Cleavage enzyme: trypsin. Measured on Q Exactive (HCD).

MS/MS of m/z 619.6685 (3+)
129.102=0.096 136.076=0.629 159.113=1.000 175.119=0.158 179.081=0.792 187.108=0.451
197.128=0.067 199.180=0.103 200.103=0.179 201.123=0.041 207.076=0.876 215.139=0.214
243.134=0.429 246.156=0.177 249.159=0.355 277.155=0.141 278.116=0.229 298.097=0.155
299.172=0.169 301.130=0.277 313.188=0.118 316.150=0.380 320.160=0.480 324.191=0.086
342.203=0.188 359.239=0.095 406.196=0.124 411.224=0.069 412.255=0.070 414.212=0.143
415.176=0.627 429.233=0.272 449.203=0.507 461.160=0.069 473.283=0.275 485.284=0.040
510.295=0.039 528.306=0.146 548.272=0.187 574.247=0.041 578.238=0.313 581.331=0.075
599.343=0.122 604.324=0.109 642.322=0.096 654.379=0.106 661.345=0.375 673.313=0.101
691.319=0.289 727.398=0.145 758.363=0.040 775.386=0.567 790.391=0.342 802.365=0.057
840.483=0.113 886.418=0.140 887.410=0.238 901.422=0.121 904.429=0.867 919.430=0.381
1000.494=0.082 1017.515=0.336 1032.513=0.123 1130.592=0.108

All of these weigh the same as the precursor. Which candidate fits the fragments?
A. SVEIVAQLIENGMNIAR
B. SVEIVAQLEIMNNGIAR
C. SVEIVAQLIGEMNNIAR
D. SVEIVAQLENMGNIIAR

Choice A (SVEIVAQLIENGMNIAR). Number of matched b and y ions: 17 for A, 13 for B, 14 for C and 12 for D.

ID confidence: firm
Identified fragments:
| m/z | ion |
|---|---|
| 159.113 | a2 |
| 175.119 | y1 |
| 187.108 | b2 |
| 200.103 | AQ internal |
| 215.139 | EI-28 internal |
| 243.134 | EI internal |
| 246.156 | y2 |
| 299.172 | VAQ internal |
| 313.188 | AQL internal |
| 316.150 | b3 |
| 324.191 | VEI-18 internal |
| 342.203 | VEI internal |
| 359.239 | y3 |
| 411.224 | b4-18 |
| 412.255 | IVAQ internal |
| 429.233 | b4 |
| 473.283 | y4 |
| 510.295 | b5-18 |
| 528.306 | b5 |
| 581.331 | b6-18 |
| 599.343 | b6 |
| 604.324 | y5 |
| 661.345 | y6 |
| 727.398 | b7 |
| 758.363 | y7-17 |
| 775.386 | y7 |
| 840.483 | b8 |
| 886.418 | y8-18 |
| 887.410 | y8-17 |
| 904.429 | y8 |
| 1000.494 | y9-17 |
| 1017.515 | y9 |
| 1130.592 | y10 |